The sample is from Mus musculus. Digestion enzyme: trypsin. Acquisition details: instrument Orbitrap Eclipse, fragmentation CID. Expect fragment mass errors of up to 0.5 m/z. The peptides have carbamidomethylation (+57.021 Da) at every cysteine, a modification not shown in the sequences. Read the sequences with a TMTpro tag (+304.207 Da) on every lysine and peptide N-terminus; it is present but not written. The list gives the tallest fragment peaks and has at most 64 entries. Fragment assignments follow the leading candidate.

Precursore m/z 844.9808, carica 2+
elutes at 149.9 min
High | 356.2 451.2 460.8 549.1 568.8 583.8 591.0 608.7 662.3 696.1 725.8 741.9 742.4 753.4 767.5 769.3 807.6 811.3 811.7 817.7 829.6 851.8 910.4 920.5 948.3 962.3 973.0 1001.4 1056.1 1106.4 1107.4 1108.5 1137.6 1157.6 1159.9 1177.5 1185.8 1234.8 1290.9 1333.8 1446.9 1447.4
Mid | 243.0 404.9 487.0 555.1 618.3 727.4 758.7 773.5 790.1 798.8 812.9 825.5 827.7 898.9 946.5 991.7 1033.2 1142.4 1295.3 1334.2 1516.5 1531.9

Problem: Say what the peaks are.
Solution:
243.0 y2+ +SH
356.2 y3+ +I
769.3 y8+
807.6 b4+
920.5 b5+ +L
991.7 b6+ +A
1177.5 b8+ +DA
1234.8 b9+ +G
1333.8 b10+ +V
1446.9 b11+ +I

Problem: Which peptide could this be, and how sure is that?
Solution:
1. IFELLADAGVISH | 0.99

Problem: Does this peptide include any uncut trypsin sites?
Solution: Zero.

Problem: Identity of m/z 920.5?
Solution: The ion b5+ accounts for m/z 920.5: the first 5 residues (IFELL), charge 1+.

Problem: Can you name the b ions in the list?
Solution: b4, b5, b6, b8, b9, b10 and b11.

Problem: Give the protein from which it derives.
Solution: FRY like transcription coactivator (Fryl, F8VQ05), residues 987 to 999.